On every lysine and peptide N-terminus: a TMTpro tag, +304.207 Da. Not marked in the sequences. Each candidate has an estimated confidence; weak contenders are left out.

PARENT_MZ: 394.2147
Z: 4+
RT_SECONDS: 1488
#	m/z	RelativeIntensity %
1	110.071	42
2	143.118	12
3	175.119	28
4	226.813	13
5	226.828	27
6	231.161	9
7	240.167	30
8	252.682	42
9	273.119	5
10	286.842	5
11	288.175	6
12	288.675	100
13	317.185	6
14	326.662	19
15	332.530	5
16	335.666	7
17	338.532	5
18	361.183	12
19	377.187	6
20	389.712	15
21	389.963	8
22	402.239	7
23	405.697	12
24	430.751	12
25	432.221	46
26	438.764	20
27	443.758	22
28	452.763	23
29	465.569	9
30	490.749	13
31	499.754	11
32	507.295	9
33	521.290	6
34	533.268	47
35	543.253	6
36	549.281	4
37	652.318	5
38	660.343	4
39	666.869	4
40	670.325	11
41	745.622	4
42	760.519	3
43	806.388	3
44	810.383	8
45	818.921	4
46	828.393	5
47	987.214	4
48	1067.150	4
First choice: RDGIGTHTAADR
Match probability: 0.99
Modifications: only the fixed ones; Matched intensity: 67%; Cleavages seen: 10 of 11; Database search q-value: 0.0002; Protein's organism: Bdellovibrio bacteriovorus; Order not fixed by the main ion series: A10-D11
Fragment ions: [(110.071, "imm. H"), (175.119, "y1"), (231.161, "b1 2+"), (273.119, "y2-NH3"), (288.675, "b2 2+"), (317.185, "b3 2+"), (326.662, "y6-H2O 2+"), (335.666, "y6 2+"), (361.183, "y3"), (377.187, "y7-H2O 2+"), (389.712, "prec-H2O 4+"), (389.963, "prec-H2O 4+ 13C"), (402.239, "b5 2+"), (405.697, "y8-H2O 2+"), (432.221, "y4"), (443.758, "b6-H2O 2+"), (452.763, "b6 2+"), (490.749, "y10-H2O 2+"), (499.754, "y10 2+"), (521.290, "b7 2+"), (533.268, "y5"), (652.318, "y6-H2O"), (670.325, "y6"), (810.383, "y8-H2O"), (828.393, "y8")]

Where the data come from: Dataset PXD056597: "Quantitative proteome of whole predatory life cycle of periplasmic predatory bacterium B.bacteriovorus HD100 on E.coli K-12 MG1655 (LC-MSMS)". This sample is of Bdellovibrio bacteriovorus HD100 origin. Sample details: strain: HD100 and K-12 MG1655; material: cell pellet; genotype: wild type; medium: Ca/HEPES buffer. Proteins were proteolysed with trypsin. Acquisition was done on Orbitrap Fusion Lumos.